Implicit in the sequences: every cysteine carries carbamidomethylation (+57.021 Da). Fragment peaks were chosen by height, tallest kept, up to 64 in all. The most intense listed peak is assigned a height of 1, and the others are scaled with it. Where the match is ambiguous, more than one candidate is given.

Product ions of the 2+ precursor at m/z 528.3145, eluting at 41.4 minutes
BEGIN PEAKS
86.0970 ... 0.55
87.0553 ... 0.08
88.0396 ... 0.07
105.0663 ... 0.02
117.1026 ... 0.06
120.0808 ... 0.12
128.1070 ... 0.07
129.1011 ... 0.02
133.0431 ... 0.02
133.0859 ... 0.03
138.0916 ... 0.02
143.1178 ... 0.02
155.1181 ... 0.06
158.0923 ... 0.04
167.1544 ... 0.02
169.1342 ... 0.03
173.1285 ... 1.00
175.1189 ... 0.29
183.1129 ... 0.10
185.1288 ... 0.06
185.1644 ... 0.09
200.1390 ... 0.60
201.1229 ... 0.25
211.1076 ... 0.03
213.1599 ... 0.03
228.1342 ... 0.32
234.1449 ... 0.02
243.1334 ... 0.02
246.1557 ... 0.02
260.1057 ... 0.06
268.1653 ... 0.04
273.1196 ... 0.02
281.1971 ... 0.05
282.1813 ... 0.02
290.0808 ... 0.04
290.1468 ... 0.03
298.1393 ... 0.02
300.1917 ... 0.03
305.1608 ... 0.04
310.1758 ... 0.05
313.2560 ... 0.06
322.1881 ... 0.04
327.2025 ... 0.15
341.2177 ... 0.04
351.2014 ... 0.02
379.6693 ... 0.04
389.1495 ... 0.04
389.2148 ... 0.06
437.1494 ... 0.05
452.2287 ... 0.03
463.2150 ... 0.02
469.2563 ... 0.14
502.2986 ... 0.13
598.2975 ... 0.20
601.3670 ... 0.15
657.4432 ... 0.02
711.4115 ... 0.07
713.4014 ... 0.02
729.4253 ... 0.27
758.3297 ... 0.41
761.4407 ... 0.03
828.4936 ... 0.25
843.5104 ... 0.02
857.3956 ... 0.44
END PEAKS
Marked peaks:
  86.0970 imm(L/I)
  87.0553 a1+
  88.0396 imm(D)
  158.0923 y1-NH3+
  175.1189 y1+
  185.1644 internal-LV-CO
  200.1390 a2+
  211.1076 b2-NH3+
  213.1599 internal-LV
  228.1342 b2+
  273.1196 y2-NH3+
  290.1468 y2+
  310.1758 b3-NH3+
  327.2025 b3+
  341.2177 internal-LVQ
  389.2148 y3+
  502.2986 y4+
  601.3670 y5+
  711.4115 y6-H2O+
  729.4253 y6+
  828.4936 y7+
Top candidate: NLVQVLVDR (prob. 99%)
Monoisotopic mass: 1054.6135 Da
Mass error: +0.9 ppm
Intensity explained: 46%
Backbone bonds with an ion: 7 of 8
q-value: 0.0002
Observed mass: 1054.614 Da
Stretches of unproven order: N1-L2

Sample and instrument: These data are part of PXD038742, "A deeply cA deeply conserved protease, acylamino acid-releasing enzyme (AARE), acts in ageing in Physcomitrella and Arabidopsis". Experimental condition: organism: Physcomitrella patens. Proteins were cut into peptides with trypsin. What were the spectra measured on? Q Exactive.